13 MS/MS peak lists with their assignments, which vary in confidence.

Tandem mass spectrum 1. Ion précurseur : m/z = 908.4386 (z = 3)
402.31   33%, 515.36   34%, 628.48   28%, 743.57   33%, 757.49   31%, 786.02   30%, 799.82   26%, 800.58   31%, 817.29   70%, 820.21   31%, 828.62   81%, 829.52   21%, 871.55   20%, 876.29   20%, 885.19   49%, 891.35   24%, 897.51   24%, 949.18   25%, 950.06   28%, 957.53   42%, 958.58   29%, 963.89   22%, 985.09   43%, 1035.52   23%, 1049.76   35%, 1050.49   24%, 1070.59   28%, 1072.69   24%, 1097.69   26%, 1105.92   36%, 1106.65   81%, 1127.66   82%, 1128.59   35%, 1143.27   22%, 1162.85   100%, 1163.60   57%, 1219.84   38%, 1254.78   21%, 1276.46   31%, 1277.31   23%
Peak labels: no ion series assigned
First choice: not identified

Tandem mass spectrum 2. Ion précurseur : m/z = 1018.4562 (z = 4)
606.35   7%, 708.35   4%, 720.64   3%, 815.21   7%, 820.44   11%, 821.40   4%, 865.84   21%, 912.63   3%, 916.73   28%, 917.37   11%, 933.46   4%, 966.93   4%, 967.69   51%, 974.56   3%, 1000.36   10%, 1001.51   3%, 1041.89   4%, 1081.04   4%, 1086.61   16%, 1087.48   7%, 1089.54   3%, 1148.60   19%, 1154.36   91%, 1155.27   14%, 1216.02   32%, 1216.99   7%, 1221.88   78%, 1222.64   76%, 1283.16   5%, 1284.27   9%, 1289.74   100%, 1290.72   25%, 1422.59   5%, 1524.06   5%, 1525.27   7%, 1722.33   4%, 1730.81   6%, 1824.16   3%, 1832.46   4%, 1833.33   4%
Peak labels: no ion series assigned
First choice: no peptide assigned

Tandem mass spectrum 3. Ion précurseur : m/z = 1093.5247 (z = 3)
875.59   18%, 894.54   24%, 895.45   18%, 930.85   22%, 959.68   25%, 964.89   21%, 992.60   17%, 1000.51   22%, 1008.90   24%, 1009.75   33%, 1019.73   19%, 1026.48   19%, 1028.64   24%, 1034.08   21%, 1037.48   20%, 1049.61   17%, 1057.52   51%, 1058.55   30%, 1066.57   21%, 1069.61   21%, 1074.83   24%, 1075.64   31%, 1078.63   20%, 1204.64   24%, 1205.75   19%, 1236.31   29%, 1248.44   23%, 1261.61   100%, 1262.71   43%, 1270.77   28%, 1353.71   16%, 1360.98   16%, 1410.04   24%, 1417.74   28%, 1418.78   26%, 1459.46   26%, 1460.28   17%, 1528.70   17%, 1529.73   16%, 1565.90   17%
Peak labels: no ion series assigned
First choice: no confident match

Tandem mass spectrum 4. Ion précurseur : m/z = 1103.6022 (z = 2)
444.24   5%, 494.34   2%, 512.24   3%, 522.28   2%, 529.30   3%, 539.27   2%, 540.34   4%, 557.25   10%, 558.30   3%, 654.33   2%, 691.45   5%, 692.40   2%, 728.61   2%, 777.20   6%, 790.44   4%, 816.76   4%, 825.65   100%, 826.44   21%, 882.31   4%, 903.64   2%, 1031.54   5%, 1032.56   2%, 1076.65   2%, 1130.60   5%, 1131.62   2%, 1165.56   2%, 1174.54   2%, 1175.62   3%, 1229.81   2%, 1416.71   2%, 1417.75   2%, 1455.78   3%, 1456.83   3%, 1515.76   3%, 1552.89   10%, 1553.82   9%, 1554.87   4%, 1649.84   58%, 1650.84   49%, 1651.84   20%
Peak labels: no ion series assigned
First choice: no confident match

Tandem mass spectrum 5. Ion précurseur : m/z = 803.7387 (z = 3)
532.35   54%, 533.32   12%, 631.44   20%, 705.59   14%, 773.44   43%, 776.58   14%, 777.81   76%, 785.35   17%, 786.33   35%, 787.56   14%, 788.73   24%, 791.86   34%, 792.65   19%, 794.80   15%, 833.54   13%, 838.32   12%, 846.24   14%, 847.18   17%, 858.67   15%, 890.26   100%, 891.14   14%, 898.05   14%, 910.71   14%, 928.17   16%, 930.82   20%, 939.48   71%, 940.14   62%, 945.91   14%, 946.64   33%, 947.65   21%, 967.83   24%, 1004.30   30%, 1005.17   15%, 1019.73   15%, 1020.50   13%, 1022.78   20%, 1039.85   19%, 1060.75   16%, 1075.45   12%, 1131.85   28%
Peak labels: no ion series assigned
First choice: no reliable match

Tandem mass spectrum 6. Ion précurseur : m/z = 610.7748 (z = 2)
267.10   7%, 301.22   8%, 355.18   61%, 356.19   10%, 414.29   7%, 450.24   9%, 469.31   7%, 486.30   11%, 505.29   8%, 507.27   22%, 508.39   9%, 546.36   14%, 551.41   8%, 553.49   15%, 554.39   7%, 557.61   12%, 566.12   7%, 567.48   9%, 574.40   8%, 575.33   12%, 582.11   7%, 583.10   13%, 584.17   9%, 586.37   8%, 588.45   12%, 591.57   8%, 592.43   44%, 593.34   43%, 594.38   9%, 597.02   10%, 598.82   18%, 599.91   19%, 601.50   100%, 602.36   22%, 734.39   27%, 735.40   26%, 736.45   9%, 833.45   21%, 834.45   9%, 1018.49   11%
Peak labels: no ion series assigned
First choice: not identified

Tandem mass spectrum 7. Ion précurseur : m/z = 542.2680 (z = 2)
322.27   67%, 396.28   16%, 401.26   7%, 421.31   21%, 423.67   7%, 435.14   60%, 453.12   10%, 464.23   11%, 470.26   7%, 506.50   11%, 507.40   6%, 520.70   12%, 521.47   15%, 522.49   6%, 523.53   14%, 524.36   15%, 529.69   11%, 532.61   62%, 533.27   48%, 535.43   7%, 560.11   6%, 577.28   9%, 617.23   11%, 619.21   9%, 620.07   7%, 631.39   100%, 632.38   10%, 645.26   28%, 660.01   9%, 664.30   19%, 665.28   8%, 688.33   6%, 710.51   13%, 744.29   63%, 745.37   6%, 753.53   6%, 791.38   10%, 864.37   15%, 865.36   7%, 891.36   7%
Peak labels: 322.27 [y2], 396.28 [y6(2+)], 421.31 [y3], 435.14 [b3-H2O], 453.12 [b3], 533.27 [parent-H2O(2+)], 631.39 [y5], 632.38 [y5 isotope], 645.26 [b5-H2O], 744.29 [b6-H2O], 745.37 [b6-H2O isotope], 791.38 [y6], 891.36 [b7-H2O]
First choice: EYC[Carbamidomethyl]PIVFR
Probability correct: 0.75
Not ruled out: none of these, 0.25

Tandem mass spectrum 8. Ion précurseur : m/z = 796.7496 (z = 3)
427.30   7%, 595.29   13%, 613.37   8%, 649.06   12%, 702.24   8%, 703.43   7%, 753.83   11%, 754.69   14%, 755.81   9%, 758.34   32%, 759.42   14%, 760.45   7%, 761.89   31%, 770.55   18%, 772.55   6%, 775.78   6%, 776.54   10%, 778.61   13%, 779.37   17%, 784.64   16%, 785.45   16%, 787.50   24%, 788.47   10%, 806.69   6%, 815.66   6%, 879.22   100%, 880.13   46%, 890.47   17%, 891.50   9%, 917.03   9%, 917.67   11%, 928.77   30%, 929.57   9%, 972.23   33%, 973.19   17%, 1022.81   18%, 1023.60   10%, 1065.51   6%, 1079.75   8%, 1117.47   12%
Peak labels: 613.37 [y5-NH3], 758.34 [y6], 759.42 [y6 isotope], 890.47 [y14(2+)], 928.77 [b15(2+)], 972.23 [b16(2+)], 1065.51 [b17(2+)]
First choice: [Acetyl]-M[Oxidation]TGC[Carbamidomethyl]TKVRPHFEKKPSWLK
Probability correct: 0.30
Not ruled out: none of these, 0.70

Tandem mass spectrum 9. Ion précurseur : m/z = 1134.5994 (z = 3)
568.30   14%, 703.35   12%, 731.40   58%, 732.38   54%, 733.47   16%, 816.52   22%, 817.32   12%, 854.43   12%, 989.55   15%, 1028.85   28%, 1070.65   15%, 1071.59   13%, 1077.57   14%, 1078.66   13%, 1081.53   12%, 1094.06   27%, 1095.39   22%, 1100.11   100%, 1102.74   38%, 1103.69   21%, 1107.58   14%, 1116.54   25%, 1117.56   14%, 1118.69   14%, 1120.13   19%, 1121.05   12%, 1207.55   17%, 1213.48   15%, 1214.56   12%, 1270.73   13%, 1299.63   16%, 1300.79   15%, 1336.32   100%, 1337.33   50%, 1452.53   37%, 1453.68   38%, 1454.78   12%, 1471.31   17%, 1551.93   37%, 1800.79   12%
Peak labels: no ion series assigned
First choice: unassigned

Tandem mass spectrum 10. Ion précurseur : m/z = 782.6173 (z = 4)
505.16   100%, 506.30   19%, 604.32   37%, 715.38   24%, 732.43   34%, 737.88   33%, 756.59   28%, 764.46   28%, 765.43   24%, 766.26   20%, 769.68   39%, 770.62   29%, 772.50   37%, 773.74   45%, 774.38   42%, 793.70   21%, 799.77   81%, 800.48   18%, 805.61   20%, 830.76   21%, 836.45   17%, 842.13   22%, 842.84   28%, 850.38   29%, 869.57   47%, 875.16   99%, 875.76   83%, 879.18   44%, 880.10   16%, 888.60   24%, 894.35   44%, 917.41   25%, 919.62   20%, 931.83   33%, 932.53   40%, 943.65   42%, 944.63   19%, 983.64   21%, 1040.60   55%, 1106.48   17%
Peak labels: 505.16 [y4], 506.30 [y4 isotope], 604.32 [y5], 732.43 [y6], 737.88 [b20(3+)], 805.61 [b14(2+)], 875.16 [b24(3+)], 894.35 [b25(3+)], 917.41 [y8], 919.62 [b16(2+)], 931.83 [b26(3+)], 983.64 [y18(2+) or b18(2+)], 1040.60 [b19(2+)], 1106.48 [b20(2+)]
First choice: EIC[Carbamidomethyl]DLIHSHGGQVYLDGANMNAQVGIC[Carbamidomethyl]R
Probability correct: 0.90
Intensity explained: 39%

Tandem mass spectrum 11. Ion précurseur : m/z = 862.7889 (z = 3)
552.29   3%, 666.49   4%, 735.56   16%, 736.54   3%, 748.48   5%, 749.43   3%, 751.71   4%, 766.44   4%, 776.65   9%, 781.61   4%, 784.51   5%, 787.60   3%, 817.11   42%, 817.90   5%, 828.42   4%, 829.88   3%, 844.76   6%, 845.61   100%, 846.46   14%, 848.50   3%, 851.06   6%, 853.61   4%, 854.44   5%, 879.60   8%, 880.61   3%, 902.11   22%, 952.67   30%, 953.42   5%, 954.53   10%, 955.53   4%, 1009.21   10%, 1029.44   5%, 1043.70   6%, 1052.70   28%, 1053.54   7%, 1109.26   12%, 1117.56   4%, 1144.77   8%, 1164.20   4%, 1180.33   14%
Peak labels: no ion series assigned
First choice: not identified

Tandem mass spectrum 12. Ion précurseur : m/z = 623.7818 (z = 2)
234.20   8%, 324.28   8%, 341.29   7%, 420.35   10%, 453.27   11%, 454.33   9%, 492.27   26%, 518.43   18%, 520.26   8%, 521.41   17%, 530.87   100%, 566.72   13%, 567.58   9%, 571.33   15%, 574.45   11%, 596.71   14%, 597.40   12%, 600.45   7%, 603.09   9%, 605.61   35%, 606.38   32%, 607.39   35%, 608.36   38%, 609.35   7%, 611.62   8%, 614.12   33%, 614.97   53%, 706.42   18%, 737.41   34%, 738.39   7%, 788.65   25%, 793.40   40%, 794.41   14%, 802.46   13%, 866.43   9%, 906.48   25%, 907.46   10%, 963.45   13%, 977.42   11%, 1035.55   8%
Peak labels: 234.20 [y2], 420.35 [y3], 492.27 [b5-H2O], 521.41 [y4], 530.87 [y9(2+)], 608.36 [y5], 609.35 [y5 isotope], 614.97 [parent-H2O(2+)], 737.41 [y6], 738.39 [y6 isotope], 866.43 [y7], 963.45 [y8]
First choice: EGPPEESTWSK
Probability correct: 0.99
Intensity explained: 41%

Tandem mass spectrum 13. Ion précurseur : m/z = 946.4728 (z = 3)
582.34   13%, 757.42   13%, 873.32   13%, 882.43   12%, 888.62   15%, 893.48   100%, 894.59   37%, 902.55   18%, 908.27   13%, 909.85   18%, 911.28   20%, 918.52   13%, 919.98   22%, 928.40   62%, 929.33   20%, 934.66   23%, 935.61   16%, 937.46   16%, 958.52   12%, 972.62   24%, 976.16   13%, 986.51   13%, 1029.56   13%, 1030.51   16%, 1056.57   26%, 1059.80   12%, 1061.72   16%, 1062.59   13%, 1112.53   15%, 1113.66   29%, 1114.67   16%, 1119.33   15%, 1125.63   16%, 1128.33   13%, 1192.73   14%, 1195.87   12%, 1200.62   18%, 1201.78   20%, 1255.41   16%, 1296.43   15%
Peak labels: no ion series assigned
First choice: not identified

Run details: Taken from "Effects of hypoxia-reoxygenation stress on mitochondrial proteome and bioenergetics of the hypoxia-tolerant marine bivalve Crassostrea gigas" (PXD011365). Organism(s): Magallana gigas. Protease used: trypsin. Expect fragment mass errors of up to 0.5 m/z.